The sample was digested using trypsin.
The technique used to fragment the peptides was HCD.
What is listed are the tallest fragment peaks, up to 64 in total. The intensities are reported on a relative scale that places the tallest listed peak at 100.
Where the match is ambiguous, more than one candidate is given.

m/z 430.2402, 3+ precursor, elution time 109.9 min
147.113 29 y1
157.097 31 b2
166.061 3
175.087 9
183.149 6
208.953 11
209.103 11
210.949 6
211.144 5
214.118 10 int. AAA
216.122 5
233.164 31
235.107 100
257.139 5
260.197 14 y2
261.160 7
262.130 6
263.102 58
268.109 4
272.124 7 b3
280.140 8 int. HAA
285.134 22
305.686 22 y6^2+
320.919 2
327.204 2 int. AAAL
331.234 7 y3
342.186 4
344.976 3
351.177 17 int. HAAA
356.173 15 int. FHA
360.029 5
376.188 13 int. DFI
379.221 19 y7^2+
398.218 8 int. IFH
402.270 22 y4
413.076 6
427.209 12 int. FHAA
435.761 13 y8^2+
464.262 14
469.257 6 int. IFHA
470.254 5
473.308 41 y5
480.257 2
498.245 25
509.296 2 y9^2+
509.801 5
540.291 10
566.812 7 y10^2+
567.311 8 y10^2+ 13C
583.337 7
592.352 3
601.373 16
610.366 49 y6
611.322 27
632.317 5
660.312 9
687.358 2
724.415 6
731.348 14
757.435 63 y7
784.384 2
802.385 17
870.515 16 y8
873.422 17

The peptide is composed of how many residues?
A total of 12 residues.

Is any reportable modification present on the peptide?
No modification to report.

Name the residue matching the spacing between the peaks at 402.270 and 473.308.
The gap comes to 71.038. The residue that fits is alanine (A), residue mass 71.037.

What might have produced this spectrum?
GVDFIFHAAALK, probability 99%